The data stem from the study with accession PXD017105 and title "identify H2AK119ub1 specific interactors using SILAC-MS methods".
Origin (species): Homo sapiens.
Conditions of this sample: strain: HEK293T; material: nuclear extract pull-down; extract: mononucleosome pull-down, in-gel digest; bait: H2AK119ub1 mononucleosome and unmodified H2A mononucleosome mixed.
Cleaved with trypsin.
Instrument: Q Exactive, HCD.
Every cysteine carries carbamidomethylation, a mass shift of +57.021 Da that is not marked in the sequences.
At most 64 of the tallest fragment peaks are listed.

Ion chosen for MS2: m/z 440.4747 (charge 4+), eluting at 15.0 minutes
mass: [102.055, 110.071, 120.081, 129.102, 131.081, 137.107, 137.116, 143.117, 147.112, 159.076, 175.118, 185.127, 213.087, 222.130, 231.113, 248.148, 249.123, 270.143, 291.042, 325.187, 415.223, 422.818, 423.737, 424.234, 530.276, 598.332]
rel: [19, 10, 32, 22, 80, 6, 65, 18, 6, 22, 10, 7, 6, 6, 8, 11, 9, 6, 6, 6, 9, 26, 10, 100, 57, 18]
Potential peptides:
1. SAEFEK[Label:13C(6)15N(2)]PDPTR[Label:13C(6)15N(4)]NPSR[Label:13C(6)15N(4)], 0.90
Mods: a heavy SILAC label on K6, a heavy SILAC label on R11 and a heavy SILAC label on R15 | Elemental formula: C55[13C]18H115N13[15N]10O26 | Calculated mass: 1757.8691 Da | Matched intensity: 60% | Bond coverage: 6 of 14 | Organism: Homo sapiens | Order not shown by the fragments: S1-A2, E3-E5, P7-D8, P9-T10, R11-S14
Peak annotations: 102.055 (immonium E), 120.081 (immonium F), 131.081 (a2), 159.076 (b2), 185.127 (y1), 213.087 (int. PD), 325.187 (y5++), 424.234 (y7++), 530.276 (y9++), 598.332 (y10++)